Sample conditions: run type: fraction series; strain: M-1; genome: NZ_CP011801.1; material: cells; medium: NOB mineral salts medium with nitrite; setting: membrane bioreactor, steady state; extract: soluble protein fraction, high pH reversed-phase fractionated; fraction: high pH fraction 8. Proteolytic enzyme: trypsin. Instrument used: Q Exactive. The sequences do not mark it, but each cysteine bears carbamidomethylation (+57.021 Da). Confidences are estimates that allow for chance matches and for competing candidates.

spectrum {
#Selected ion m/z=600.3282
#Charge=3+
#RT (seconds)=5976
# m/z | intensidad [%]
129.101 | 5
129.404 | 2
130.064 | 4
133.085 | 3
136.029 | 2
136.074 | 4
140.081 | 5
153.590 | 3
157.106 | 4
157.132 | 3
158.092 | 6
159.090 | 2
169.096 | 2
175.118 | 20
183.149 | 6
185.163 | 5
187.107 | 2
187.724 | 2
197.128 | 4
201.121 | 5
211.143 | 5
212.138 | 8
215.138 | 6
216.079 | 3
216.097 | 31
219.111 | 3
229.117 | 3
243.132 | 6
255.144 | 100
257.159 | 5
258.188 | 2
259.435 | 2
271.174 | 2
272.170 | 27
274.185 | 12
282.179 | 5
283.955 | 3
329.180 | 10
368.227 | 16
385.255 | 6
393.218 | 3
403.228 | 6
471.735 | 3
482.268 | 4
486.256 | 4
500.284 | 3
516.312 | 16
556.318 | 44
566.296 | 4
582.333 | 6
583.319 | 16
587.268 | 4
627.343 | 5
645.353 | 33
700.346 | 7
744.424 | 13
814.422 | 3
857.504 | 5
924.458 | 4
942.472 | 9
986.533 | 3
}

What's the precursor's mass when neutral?
From (m/z − 1.00728) × 3 we get 1797.963 Da.

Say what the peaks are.
175.118 = y1; 274.185 = y2; 403.228 = y3; 516.312 = y4; 645.353 = y5; 744.424 = y6; 857.504 = y7; 587.268 = b5; 700.346 = b6; 942.472 = b8; 471.735 = b8++; 157.106 = y1-H2O; 158.092 = y1-NH3; 257.159 = y2-NH3; 627.343 = y5-H2O; 924.458 = b8-H2O; 187.107 = a2; 486.256 = int(DKEL)

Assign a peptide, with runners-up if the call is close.
VDDKELLELVELEVR
Match probability: 99%
Alternative assignments: none close

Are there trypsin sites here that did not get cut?
1: after K4.

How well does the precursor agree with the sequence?
The theoretical value, m/z 600.3314, yields a relative error of -5.3 ppm.

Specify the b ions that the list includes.
b5, b6 and b8.

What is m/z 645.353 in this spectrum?
Ion: y5. m/z: 645.353. Corresponds to the last 5 residues (ELEVR), charge 1+.